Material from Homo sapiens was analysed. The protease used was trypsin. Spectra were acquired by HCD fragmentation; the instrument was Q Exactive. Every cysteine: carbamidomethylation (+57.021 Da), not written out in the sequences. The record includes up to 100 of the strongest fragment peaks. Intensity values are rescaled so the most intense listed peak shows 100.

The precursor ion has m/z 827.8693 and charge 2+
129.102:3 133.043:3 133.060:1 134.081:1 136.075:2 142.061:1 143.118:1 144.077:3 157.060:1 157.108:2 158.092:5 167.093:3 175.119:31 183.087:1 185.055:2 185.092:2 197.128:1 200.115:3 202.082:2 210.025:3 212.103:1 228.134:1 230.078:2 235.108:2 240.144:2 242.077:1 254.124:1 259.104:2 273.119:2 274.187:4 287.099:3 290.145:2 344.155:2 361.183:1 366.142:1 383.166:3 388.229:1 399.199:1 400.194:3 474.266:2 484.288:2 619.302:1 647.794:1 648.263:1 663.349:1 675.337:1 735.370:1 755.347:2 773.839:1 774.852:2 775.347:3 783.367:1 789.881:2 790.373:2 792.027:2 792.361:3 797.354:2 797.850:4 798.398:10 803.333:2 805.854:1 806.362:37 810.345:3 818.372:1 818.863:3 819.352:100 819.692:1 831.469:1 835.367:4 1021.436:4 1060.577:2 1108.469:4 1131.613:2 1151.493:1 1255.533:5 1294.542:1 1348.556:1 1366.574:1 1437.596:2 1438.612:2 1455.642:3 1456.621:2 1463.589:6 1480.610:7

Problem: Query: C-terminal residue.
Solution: Arginine [R].

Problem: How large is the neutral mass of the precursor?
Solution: (m/z − 1.00728) × 2 = 1653.724 Da.

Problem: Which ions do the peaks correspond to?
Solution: y1 = 175.119; y2 = 290.145; y3 = 361.183; y4 = 474.266; y6 = 675.337; y7 = 835.367; y9 = 1021.436; y10 = 1108.469; y11 = 1255.533; b1 = 200.115; b3 = 400.194; b11 = 1294.542; b13 = 1480.610; y1-H2O = 157.108; y1-NH3 = 158.092; y2-NH3 = 273.119; y3-NH3 = 344.155; y12-H2O = 1366.574; y13-H2O = 1437.596; b2-NH3 = 254.124; b3-NH3 = 383.166; b7-NH3 = 803.333; b12-NH3 = 1348.556; b13-NH3 = 1463.589; prec-H2O++ = 818.863; prec-NH3++ = 819.352; int(SN) = 202.082; int(NL) = 228.134; int(FS) = 235.108; imm. C(cam) = 133.043

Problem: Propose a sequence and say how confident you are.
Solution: [+43.0058]-RAEFSGECSNLADR
Confidence in the match: highly likely
Lower-ranked matches: none

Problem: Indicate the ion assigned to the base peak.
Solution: The signal at m/z 819.352 is annotated prec-NH3++: the whole peptide after loss of ammonia.

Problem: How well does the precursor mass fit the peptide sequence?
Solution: Since the calculated m/z is 827.8655, the error works out to +4.5 ppm.

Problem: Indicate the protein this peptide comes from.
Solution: Beta-crystallin B1 (CRYBB1, P53674), residues 73 to 86.

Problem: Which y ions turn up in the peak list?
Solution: y1, y2, y3, y4, y6, y7, y9, y10 and y11.